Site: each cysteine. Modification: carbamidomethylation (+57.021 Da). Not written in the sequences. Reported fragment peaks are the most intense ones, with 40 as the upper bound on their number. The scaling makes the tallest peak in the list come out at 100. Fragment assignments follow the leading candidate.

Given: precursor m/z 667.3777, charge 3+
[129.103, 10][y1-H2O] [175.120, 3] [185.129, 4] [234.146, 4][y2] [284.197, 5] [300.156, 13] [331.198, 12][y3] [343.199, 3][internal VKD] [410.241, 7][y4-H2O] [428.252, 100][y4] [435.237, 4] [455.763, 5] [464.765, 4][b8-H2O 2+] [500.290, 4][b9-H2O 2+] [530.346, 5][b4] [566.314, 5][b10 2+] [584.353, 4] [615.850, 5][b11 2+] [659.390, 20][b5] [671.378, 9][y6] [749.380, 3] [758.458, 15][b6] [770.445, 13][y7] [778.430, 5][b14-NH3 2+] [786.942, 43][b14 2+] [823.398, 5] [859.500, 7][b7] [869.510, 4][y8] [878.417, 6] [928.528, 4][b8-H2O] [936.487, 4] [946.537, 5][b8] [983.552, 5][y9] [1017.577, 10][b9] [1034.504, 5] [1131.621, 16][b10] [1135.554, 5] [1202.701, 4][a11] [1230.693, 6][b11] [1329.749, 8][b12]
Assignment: RLLFEVTSANVVKDPPSK - 0.99
Elemental formula: C90H150N24O27
Mass error: +0.5 ppm
Explained intensity: 83%
Backbone bonds with an ion: 12 of 17
Protein match: Sorting nexin-21 (SNX21, Q969T3)
Position in protein: 130-147
Residues whose order the peaks leave open: R1-F4, K13-D14, S17-K18

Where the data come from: Origin (species): Homo sapiens. Fragmentation was done with HCD.